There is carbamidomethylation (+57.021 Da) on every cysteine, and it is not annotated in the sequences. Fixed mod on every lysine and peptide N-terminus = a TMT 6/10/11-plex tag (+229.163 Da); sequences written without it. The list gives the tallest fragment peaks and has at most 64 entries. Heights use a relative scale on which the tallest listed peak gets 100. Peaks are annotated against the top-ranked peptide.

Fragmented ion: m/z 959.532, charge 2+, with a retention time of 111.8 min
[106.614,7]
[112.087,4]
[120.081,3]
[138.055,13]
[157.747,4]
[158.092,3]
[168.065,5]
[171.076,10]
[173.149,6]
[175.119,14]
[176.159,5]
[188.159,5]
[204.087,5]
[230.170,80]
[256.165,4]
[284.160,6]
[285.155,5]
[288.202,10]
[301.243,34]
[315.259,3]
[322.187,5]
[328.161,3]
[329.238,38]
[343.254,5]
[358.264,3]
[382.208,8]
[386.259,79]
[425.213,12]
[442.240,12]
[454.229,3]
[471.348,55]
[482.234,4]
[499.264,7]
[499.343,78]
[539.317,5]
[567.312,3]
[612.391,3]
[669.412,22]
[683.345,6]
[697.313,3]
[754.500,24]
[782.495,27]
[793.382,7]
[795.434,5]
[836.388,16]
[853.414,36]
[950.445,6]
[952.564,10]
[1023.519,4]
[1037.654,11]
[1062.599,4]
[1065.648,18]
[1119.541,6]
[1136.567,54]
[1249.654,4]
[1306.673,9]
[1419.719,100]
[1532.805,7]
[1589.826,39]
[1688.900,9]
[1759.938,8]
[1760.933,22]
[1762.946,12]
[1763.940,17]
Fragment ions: 175.12 [y1 +R], 442.24 [y4 +PP[Oxidation]G], 499.26 [y5 +G], 683.35 [y7 +PS], 853.41 [y9 +P[Oxidation]G], 1023.52 [y11 +GL], 1136.57 [y12 +P[Oxidation]], 1249.65 [y13 +L], 1306.67 [y14 +G], 1419.72 [y15 +P[Oxidation]], 1532.81 [y16 +L], 1589.83 [y17 +G], 329.24 [b1 +V], 386.26 [b2 +G], 499.34 [b3 +L], 612.39 [b4 +P[Oxidation]], 669.41 [b5 +G], 782.50 [b6 +L], 952.56 [b8 +P[Oxidation]G], 1065.65 [b9 +L], 158.09 [y1-NH3], 328.16 [y3-NH3], 425.21 [y4-NH3], 482.23 [y5-NH3], 836.39 [y9-NH3], 1119.54 [y12-NH3], 301.24 [a1], 358.26 [a2], 471.35 [a3], 754.50 [a6], 1037.65 [a9], 171.08 [int P[Oxidation]G], 284.16 [int GLP[Oxidation]], 454.23 [int P[Oxidation]GLP[Oxidation]G], 567.31 [int P[Oxidation]GLP[Oxidation]GL], 112.09 [immonium R-NH3], 230.17 [cleaved tag]
Call: VGLP[Oxidation]GLP[Oxidation]GLP[Oxidation]GPSGPP[Oxidation]GR
Match confidence: medium, 75%
Precursor neutral mass: 1917.049 Da

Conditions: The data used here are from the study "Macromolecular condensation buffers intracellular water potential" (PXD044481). Species of origin: Mus musculus. Lysis in urea, Lys-C/trypsin digestion, TMT10plex labelling, pooled, basic pH reverse-phase fractionation into 18 fractions, nanoLC-MS/MS on Q Exactive Plus, data-dependent acquisition. The sample: material: primary lung fibroblasts; tmt channels: control, hypoosmotic, hyperosmotic, low temperature, high temperature (duplicates) mixed in one run. Proteolytic enzyme: trypsin. Fragmentation | HCD.